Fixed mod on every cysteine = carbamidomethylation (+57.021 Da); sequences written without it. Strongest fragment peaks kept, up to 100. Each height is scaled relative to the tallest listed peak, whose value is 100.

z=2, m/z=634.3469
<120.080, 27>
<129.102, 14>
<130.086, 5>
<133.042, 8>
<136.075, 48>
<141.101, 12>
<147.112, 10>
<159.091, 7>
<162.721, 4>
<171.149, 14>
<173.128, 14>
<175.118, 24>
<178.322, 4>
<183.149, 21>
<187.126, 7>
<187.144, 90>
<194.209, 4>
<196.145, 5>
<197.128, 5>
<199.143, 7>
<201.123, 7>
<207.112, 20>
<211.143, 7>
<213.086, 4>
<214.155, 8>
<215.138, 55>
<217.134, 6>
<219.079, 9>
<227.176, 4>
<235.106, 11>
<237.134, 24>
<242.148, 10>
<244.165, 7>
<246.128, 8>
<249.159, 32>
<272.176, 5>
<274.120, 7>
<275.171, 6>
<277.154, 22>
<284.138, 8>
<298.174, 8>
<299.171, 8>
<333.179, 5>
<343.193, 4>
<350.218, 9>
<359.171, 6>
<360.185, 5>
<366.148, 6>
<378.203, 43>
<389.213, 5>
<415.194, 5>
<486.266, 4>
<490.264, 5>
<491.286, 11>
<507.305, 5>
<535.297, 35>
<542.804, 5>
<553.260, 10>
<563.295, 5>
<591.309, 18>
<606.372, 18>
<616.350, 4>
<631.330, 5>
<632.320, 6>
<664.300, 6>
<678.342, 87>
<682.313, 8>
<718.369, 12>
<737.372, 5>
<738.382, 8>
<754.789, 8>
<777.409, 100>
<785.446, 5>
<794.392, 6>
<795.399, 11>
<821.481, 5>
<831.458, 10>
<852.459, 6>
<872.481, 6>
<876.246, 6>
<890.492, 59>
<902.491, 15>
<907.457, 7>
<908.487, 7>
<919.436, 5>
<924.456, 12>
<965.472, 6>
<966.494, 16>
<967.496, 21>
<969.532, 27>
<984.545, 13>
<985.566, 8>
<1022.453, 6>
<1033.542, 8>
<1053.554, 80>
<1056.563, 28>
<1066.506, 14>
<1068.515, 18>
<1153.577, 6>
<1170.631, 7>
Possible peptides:
#1 TLYLVSTTVDR	0.99
Mods: none | Formula: C56H94N14O19 | Calculated monoisotopic mass: 1266.6820 Da | Precursor mass error: -2.1 ppm | Matched intensity: 48% | Bonds covered: 8 of 10 | Order not shown by the fragments: T1-L2, V9-D10
Fragment assignments: y1 = 175.12 | y3 = 389.21 | y4 = 490.26 | y5 = 591.31 | y6 = 678.34 | y7 = 777.41 | y8 = 890.49 | y9 = 1053.55 | b2 = 215.14 | b3 = 378.20 | b4 = 491.29 | y8-18 = 872.48 | b2-18 = 197.13 | a2 = 187.14 | TV-28 internal = 173.13 | TV internal = 201.12 | LY-28 internal = 249.16 | LY internal = 277.15 | Y immonium = 136.08
Likely co-fragmented peptide: SFMALSQDIQK [z=2] - y1 = 147.11 | b2 = 235.11 | y2 = 275.17 | b3 = 366.15 | y6 = 718.37 | y7 = 831.46 | y8 = 902.49

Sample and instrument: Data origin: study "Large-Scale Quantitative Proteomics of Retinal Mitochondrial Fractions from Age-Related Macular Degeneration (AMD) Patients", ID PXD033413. Taxon: Homo sapiens. Recorded for this sample: material: retinal pigment epithelium, organelle-enriched fraction; clinical group: early AMD (Minnesota Grading System stage 2). Cleavage enzyme: trypsin. Which instrument? Orbitrap Fusion Lumos.